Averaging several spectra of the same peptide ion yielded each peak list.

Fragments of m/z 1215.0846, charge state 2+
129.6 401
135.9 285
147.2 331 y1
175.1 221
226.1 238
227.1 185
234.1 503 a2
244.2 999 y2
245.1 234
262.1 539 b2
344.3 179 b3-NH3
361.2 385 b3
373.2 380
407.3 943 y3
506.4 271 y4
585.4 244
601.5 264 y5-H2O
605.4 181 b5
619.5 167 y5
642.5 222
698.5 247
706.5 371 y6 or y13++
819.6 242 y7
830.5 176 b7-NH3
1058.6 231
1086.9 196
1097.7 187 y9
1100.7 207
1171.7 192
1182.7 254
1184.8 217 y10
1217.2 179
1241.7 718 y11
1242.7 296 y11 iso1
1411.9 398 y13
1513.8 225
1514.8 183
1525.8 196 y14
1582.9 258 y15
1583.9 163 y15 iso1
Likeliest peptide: NFVDENQGNGLGSYDLSLVYPK
ID confidence: 99%
Formula: C108H161N27O37
Cleavages seen: 15 of 21

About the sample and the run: The analysed material came from Zea mays. MS2 fragmentation method: HCD. Fragment masses are of low resolution, good to about 0.5 m/z.